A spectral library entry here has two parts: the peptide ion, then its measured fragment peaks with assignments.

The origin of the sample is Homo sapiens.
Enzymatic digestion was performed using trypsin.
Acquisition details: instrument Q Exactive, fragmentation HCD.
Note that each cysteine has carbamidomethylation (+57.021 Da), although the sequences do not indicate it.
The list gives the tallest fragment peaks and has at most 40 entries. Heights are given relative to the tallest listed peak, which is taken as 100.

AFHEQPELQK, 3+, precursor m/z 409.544
Mz: 810.445, ab: 11.3; Mz: 739.408, ab: 6.8
Mz: 640.338, ab: 7.9; Mz: 614.348, ab: 8.6, ann: y5+
Mz: 613.271, ab: 11.6, ann: b5+; Mz: 517.301, ab: 8.0, ann: y4+
Mz: 499.287, ab: 10.8, ann: y4-H2O+; Mz: 485.212, ab: 10.5, ann: b4+
Mz: 437.215, ab: 7.6; Mz: 431.202, ab: 6.0
Mz: 388.255, ab: 11.6, ann: y3+; Mz: 374.239, ab: 8.3
Mz: 356.172, ab: 18.1, ann: b3+; Mz: 307.679, ab: 7.3, ann: y5++
Mz: 285.134, ab: 21.6, ann: internal FH; Mz: 275.170, ab: 7.9, ann: y2+
Mz: 267.108, ab: 15.9, ann: internal HE; Mz: 261.155, ab: 7.1
Mz: 258.144, ab: 18.1, ann: y2-NH3+; Mz: 257.161, ab: 10.4, ann: y2-H2O+
Mz: 251.624, ab: 7.7; Mz: 242.149, ab: 9.3, ann: internal LQ
Mz: 242.113, ab: 12.4; Mz: 240.134, ab: 6.9
Mz: 227.102, ab: 14.3, ann: internal PE; Mz: 214.118, ab: 8.9
Mz: 199.107, ab: 5.9, ann: internal PE-CO; Mz: 191.117, ab: 7.3, ann: a2+
Mz: 159.113, ab: 10.3; Mz: 157.097, ab: 7.4
Mz: 147.113, ab: 19.2, ann: y1+; Mz: 143.118, ab: 6.8
Mz: 130.086, ab: 15.4, ann: y1-NH3+; Mz: 129.102, ab: 100.0, ann: y1-H2O+
Mz: 127.087, ab: 14.0; Mz: 120.081, ab: 16.9, ann: Imm-F
Mz: 110.071, ab: 36.6, ann: Imm-H; Mz: 102.055, ab: 6.4, ann: Imm-E
Mz: 101.071, ab: 10.5, ann: Imm-Q; Mz: 86.097, ab: 32.6, ann: Imm-L/I
Conf.: 99%